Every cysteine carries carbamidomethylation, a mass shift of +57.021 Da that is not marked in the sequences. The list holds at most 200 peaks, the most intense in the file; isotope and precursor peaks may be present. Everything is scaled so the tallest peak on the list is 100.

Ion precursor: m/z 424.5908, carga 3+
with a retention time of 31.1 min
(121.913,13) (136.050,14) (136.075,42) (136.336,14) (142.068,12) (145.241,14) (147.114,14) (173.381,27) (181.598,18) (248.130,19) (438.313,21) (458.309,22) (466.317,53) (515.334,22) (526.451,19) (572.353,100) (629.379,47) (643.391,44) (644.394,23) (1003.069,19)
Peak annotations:
136.075,immonium Y
458.309,y4
466.317,b4
515.334,y5
572.353,y6
629.379,b5
643.391,y7
644.394,y7 isotope
Suggested sequence: RPVIYAGGGLIR
Assignment confidence: high
Alternative assignments: none close
Mass error: -0.3 ppm
Intensity explained: 63%
Backbone bonds with an ion: 5 of 11
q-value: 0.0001
From protein: Acetolactate synthase (ilvB1, A0A0D8FW45)
Protein positions: 204-215
Protein's organism: Ferrimicrobium acidiphilum
Neutral mass: 1270.751 Da

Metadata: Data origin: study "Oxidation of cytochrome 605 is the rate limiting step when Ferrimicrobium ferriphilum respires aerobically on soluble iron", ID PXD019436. The sample was obtained from Ferrimicrobium acidiphilum DSM 19497. Sample details: strain: DSM 19497; material: cells. Proteins were proteolysed with trypsin. Recorded with HCD fragmentation (instrument: Orbitrap Fusion).